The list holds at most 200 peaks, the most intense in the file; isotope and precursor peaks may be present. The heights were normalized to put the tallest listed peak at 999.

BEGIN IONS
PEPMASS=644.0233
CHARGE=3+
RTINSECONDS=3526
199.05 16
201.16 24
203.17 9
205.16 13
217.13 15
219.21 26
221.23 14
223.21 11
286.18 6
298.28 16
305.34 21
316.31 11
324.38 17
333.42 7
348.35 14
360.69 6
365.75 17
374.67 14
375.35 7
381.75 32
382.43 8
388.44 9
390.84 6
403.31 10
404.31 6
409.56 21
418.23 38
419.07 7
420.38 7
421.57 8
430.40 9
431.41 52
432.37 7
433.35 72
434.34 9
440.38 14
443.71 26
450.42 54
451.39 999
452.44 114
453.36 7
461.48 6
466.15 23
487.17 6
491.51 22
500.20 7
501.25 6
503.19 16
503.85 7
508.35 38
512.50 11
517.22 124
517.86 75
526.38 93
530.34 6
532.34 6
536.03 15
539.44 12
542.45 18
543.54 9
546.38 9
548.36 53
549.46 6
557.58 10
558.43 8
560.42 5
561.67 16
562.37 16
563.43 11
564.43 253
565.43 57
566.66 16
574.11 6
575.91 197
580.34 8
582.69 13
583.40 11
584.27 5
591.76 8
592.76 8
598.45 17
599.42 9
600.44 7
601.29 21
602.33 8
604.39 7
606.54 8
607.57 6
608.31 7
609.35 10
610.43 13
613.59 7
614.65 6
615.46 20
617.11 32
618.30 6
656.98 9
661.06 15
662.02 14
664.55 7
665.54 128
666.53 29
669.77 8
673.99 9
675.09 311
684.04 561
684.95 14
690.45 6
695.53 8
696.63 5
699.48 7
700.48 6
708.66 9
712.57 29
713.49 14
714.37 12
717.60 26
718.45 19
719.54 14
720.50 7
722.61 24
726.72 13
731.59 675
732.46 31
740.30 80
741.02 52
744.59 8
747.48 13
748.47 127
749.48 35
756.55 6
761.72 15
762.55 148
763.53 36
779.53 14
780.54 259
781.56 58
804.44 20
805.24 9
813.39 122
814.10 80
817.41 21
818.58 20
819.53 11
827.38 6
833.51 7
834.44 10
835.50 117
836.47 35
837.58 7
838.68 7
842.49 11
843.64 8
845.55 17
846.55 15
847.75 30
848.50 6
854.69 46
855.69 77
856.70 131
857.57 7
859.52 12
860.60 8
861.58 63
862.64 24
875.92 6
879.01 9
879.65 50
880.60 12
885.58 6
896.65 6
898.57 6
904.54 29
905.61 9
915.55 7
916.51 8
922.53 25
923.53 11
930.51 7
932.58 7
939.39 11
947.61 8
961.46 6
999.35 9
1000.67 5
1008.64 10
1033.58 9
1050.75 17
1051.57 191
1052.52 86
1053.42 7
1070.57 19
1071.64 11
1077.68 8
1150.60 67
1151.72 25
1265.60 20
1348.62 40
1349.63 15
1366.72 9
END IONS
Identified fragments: y(1) +K(itraq8) = 451.39 | y(2) +L = 564.43 | y(3) +T = 665.54 | y(4) +D = 780.54 | y(5) +V = 879.65 | b(4) = 748.47 | b(5) +S = 835.50 | b(6) +S = 922.53 | b(7) +E = 1051.57 | b(7) 2+ = 526.38 | b(8) +V = 1150.60 | b(8) 2+ = 575.91 | b(9) +D = 1265.60 | b(10) 2+ +T = 684.04 | y(4)-H2O = 762.55 | y(5)-H2O = 861.58 | b(5)-H2O = 817.41 | b(6)-H2O = 904.54 | b(7)-H2O 2+ = 517.22 | b(10)-H2O 2+ = 675.09 | b(11)-H2O 2+ = 731.59 | y(1) iso1 = 452.44 | y(2) iso1 = 565.43 | y(3) iso1 = 666.53 | y(4) iso1 = 781.56 | b(5) iso1 = 836.47 | y(5) iso1 = 880.60 | b(6)-H2O iso1 = 905.61 | b(6) iso1 = 923.53 | b(7) iso1 = 1052.52 | b(8) iso1 = 1151.72
Candidate peptides: {"(itraq8)-QDSLSSEVDTLK(itraq8)": "99%"}
Theoretical neutral mass: 1929.0516 Da | Protein: Golgin A3 (Golga3, D3ZLD5) | Position in protein: 459-470 | Precursor neutral mass: 1929.048 Da

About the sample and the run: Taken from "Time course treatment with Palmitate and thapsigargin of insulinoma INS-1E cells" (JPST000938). The sample was prepared from Rattus rattus. Recorded for this sample: material: INS-1E insulinoma cells; strain: INS-1E. Proteolytic enzyme: trypsin. For these measurements the instrument was LTQ Orbitrap Velos and fragmentation was done by CID. The fragment scans are low resolution (about ±0.5 m/z).